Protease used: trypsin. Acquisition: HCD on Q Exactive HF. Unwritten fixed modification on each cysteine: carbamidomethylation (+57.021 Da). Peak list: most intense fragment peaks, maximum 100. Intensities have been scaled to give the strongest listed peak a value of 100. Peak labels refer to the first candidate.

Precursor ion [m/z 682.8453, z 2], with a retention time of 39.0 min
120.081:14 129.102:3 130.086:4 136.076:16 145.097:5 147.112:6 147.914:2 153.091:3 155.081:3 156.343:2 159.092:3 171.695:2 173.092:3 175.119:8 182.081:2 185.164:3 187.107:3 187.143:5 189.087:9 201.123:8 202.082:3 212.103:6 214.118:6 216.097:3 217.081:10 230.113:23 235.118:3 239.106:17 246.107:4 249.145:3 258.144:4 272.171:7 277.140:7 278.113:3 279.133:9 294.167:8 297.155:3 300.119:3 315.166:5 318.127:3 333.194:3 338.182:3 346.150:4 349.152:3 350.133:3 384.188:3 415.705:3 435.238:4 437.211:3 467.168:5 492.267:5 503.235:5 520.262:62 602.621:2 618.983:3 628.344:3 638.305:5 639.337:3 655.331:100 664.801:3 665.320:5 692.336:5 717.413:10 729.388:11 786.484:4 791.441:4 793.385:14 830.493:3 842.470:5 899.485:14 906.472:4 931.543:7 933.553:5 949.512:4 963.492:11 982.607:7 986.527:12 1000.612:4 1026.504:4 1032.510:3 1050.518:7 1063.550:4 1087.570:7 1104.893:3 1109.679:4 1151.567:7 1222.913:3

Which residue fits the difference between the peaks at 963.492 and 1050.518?
The residue mass of serine (S) is 87.032, which matches the gap of 87.026.

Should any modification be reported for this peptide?
Affirmative: oxidation on M12.

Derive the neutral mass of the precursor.
1363.676 Da, obtained as 2 × (m/z − 1.00728).

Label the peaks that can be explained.
y1 175.119 | y3 435.238 | y5 692.336 | y6 793.385 | y7 906.472 | y8 963.492 | y9 1050.518 | y10 1151.567 | b3 214.118 | b4 315.166 | y5-CH4SO 628.344 | y6-CH4SO 729.388 | y7-CH4SO 842.470 | y9-CH4SO 986.527 | y9-H2O 1032.510 | y10-CH4SO 1087.570 | b4-H2O 297.155 | b5-H2O 384.188 | b11-NH3 1026.504 | int(TSG) 246.107 | int(GVT) 258.144

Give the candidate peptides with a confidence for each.
GGVTSGLTEQLM(ox)R
ID confidence: 99%